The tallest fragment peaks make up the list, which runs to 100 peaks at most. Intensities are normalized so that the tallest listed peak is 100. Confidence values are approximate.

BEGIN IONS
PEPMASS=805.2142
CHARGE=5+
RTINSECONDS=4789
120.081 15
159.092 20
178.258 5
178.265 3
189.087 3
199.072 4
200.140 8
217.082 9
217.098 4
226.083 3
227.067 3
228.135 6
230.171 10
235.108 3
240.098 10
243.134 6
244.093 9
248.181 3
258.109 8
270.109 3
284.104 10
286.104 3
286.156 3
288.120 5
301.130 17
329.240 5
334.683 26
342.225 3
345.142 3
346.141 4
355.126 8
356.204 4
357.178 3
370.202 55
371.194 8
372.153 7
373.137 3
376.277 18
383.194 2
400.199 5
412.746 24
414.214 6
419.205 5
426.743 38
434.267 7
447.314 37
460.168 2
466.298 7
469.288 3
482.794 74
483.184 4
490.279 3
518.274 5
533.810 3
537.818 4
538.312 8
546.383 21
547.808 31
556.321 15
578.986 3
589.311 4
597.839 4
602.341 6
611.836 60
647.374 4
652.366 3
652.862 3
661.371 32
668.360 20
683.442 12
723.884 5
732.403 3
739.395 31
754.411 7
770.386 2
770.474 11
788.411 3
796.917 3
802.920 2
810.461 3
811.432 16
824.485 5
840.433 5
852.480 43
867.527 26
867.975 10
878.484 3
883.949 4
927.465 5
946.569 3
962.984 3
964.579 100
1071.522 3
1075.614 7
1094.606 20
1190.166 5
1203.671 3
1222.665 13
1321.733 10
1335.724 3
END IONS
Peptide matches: {"[TMT6plex]-VHSDAILEQVWNIFSEASSSEQDQQPPSHVAK[TMT6plex]": 0.99}
Mods: a TMT 6/10/11-plex tag on the N-terminus and a TMT 6/10/11-plex tag on K32 | Formula: C171[13C]8H275N45[15N]2O58 | Calculated monoisotopic mass: 4021.0223 Da | Backbone bonds with an ion: 25 of 31 | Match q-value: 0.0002 | Protein match: Cell growth-regulating nucleolar protein (Lyar, G3GWE6) | Protein positions: 124-155 | Protein's organism: Cricetulus griseus | Measured neutral mass: 4021.035 Da
Interpreted peaks: 376.277 is y1; 447.314 is y2; 546.383 is y3; 683.442 is y4; 342.225 is y4^2+; 770.474 is y5; 867.527 is y6; 434.267 is y6^2+; 964.579 is y7; 482.794 is y7^2+; 1335.724 is y10; 732.403 is y11^2+; 796.917 is y12^2+; 840.433 is y13^2+; 883.949 is y14^2+; 927.465 is y15^2+; 962.984 is y16^2+; 329.240 is b1; 466.298 is b2; 668.360 is b4; 334.683 is b4^2+; 739.395 is b5; 370.202 is b5^2+; 852.480 is b6; 426.743 is b6^2+; 1094.606 is b8; 547.808 is b8^2+; 1222.665 is b9; 611.836 is b9^2+; 1321.733 is b10; 661.371 is b10^2+; 754.411 is b11^2+; 811.432 is b12^2+; 867.975 is b13^2+; 946.569 is y7-H2O; 1075.614 is y8-NH3; 537.818 is y8-H2O^2+; 538.312 is y8-NH3^2+; 1203.671 is y9-NH3; 602.341 is y9-NH3^2+; 723.884 is y11-NH3^2+; 788.411 is y12-NH3^2+; 652.366 is b10-H2O^2+; 652.862 is b10-NH3^2+; 802.920 is b12-NH3^2+; 824.485 is a6; 189.087 is internal SE-CO; 199.072 is internal SE-H2O; 200.140 is internal QV-CO; 217.082 is internal SE; 217.098 is internal FS-H2O; 228.135 is internal QV; 235.108 is internal FS; 240.098 is internal EQ-H2O; 243.134 is internal LE; 244.093 is internal QD; 258.109 is internal EQ; 270.109 is internal SEA-H2O; 286.156 is internal VW; 288.120 is internal SEA; 301.130 is internal WN; 345.142 is internal SEQ; 355.126 is internal EQD-H2O; 357.178 is internal EQV; 371.194 is internal LEQ; 372.153 is internal QDQ; 373.137 is internal EQD; 400.199 is internal VWN; 414.214 is internal QVW; 419.205 is internal PPSH; 460.168 is internal SEQD; 518.274 is internal PPSHV; 589.311 is internal PPSHVA; 120.081 is imm F; 159.092 is imm W; 230.171 is whole tag

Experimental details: Sample organism: Cricetulus griseus. Experimental condition: tmt channels: CHO-K1-IgG cells, CHL-YN-IgG cells, lung tissue (triplicates); fraction: 12. For digestion, trypsin was used. Fragmentation was carried out by HCD, with Orbitrap Fusion Lumos as the instrument.